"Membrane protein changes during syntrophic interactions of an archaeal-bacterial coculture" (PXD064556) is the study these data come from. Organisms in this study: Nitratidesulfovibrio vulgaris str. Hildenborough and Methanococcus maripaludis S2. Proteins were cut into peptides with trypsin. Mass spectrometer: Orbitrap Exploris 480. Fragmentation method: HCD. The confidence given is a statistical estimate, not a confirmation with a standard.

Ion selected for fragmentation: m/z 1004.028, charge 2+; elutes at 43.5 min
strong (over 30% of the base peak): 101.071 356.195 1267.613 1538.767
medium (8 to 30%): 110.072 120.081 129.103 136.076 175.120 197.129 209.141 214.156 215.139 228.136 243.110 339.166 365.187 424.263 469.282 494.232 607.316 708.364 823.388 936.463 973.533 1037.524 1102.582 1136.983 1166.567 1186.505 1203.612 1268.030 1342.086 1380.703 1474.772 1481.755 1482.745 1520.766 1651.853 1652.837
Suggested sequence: LNQIGTLTETLDTIEM(+15.99)AK (confidence 0.99)
Molecular formula: C85H147N21O32S | Theoretical neutral mass: 2006.0242 Da | Intensity explained: 77% | Backbone bonds with an ion: 13 of 17 | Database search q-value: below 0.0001 | Species: Nitratidesulfovibrio vulgaris | Neutral mass: 2006.041 Da | Residues the ladder does not order: L1-N2, T10-L11, M16-K18
Annotated peaks: y3 (365.19), y4 (494.23), y5 (607.32), y6 (708.36), y7 (823.39), y9 (1037.52), y10 (1166.57), y11 (1267.61), y12 (1380.70), y13 (1481.76), y14 (1538.77), y15 (1651.85), b2 (228.14), b3 (356.20), b4 (469.28), y1-H2O (129.10), y11-CH4SO (1203.61), y14-CH4SO (1474.77), y14-H2O (1520.77), b3-NH3 (339.17), internal TL-H2O (197.13), internal TL (215.14), internal NQ (243.11), immonium Q (101.07), y13 isotope (1482.75)